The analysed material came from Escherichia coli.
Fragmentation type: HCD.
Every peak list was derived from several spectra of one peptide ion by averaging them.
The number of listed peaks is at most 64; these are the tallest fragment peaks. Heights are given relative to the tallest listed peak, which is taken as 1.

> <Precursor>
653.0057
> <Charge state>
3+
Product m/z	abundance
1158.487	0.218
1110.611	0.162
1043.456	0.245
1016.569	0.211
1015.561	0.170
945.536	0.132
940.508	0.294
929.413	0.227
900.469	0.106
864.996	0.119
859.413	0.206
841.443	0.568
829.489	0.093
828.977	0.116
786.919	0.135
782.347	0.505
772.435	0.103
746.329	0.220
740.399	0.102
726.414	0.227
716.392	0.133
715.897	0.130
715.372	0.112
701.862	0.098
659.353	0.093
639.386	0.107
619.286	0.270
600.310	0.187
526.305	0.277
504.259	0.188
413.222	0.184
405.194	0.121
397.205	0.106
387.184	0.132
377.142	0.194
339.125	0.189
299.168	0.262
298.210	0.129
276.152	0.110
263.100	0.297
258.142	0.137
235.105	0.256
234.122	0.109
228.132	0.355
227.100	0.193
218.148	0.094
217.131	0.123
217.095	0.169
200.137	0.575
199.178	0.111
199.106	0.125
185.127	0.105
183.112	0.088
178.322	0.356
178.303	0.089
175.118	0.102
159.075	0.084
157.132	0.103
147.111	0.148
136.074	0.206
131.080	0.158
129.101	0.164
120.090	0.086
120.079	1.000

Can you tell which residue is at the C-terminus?
That is arginine (R).

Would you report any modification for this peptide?
Negative.

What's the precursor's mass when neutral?
It comes to 1955.995 Da, via (m/z − 1.00728) × 3.

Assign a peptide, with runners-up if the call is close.
  SAPEAVEYGLVDSILTHR, 99%

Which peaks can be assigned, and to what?
a2: 131.08
imm(Y): 136.07
b2: 159.08
y1: 175.12
a3: 228.13
internal PEAV: 397.21
y3: 413.22
y4: 526.31
y16^3: 600.31
y5: 639.39
y12^2: 701.86
y6: 726.41
y14^2: 786.92
y7: 841.44
y8: 940.51
y10: 1110.61